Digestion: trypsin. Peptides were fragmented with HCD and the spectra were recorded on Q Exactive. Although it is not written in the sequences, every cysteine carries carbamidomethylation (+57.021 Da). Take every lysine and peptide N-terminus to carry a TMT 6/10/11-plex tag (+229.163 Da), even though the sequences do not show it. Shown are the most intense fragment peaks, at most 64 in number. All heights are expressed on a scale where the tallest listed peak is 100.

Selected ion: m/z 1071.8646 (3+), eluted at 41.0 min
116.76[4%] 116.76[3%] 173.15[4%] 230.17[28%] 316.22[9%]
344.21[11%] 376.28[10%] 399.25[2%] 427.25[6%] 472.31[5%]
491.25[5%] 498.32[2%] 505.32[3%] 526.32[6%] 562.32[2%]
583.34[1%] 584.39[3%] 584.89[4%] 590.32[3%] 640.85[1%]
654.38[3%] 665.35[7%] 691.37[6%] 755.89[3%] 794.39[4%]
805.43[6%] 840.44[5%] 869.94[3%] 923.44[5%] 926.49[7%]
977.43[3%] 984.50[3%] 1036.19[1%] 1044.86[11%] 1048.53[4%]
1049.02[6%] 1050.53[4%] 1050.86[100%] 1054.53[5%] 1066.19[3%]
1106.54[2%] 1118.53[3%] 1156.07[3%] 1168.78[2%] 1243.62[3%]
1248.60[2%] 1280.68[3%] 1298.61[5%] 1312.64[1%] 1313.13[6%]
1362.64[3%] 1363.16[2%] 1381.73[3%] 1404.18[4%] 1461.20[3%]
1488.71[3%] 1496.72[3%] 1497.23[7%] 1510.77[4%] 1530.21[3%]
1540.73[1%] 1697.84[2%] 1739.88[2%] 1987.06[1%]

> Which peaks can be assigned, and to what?
m/z 376.28: y(1)
m/z 505.32: y(2)
m/z 665.35: y(3)
m/z 794.39: y(4)
m/z 923.44: y(5)
m/z 1280.68: y(6)
m/z 640.85: y(6)^2
m/z 1381.73: y(7)
m/z 691.37: y(7)^2
m/z 1510.77: y(8)
m/z 755.89: y(8)^2
m/z 805.43: y(9)^2
m/z 869.94: y(10)^2
m/z 926.49: y(11)^2
m/z 1048.53: y(13)^2
m/z 1248.60: y(17)^2
m/z 1312.64: y(19)^2
m/z 344.21: b(1)
m/z 491.25: b(2)
m/z 590.32: b(3)
m/z 1118.53: b(9)
m/z 427.25: b(2)-CH4SO
m/z 526.32: b(3)-CH4SO
m/z 583.34: b(4)-CH4SO
m/z 654.38: b(5)-CH4SO
m/z 840.44: b(7)-CH4SO
m/z 1054.53: b(9)-CH4SO
m/z 1298.61: b(11)-CH4SO
m/z 1540.73: b(13)-CH4SO
m/z 316.22: a(1)
m/z 562.32: a(3)
m/z 1050.53: precursor-CH4SO^3
m/z 1066.19: precursor-NH3^3
m/z 230.17: cleaved tag

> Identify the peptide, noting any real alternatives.
- NM[+15.9949]VGAGEVDEDLEVETKEECEK, firm

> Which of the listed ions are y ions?
y1, y2, y3, y4, y5, y6, y7, y8, y9, y10, y11, y13, y17 and y19.

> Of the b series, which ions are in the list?
b1, b2, b3 and b9.

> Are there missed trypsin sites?
The sequence shows 1: after K17.